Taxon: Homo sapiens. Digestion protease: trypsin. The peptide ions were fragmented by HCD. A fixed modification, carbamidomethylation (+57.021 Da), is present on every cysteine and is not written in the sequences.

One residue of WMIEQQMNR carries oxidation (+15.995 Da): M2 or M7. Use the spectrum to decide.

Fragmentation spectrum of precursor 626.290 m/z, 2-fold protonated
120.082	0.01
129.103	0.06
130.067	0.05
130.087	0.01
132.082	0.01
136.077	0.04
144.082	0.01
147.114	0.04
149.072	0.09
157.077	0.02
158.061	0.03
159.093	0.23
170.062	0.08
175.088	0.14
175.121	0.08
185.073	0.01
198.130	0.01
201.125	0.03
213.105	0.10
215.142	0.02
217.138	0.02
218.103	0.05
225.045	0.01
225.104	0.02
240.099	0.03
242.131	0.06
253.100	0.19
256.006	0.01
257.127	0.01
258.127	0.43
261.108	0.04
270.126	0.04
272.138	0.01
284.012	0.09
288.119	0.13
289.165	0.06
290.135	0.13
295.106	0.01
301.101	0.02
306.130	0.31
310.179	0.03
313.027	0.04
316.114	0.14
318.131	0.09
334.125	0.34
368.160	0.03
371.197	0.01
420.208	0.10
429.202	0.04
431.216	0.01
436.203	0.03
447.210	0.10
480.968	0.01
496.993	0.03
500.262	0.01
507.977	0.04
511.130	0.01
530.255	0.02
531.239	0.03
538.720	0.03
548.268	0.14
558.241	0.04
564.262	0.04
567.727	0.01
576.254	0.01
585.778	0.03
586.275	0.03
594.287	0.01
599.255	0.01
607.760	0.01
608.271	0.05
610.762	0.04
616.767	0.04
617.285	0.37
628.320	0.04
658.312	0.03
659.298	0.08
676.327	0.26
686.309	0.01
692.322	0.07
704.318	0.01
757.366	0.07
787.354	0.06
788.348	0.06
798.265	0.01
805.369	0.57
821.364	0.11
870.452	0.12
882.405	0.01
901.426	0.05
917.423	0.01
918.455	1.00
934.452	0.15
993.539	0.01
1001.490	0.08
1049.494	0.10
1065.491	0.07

Localized to M2: WM(+15.99)IEQQMNR. For b2 at 334.125, y6 at 805.369 and y7 at 918.455, M2 gives a match and placement on M7 gives none.

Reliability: high
Interpreted peaks: 159.09 imm. W; 175.12 y1; 257.13 int QQ; 270.13 b2-CH4SO; 272.14 y2-NH3; 289.17 y2; 306.13 a2; 316.11 b2-H2O; 334.13 b2; 371.20 int IEQ; 420.21 y3; 429.20 b3-H2O; 447.21 b3; 530.26 y4-H2O; 531.24 y4-NH3; 548.27 y4; 558.24 b4-H2O; 576.25 b4; 594.29 p-CH4SO²⁺; 617.29 p-H2O²⁺; 659.30 y5-NH3; 676.33 y5; 686.31 b5-H2O; 704.32 b5; 787.35 y6-H2O; 788.35 y6-NH3; 805.37 y6; 901.43 y7-NH3; 918.46 y7; 1001.49 y8-CH4SO; 1065.49 y8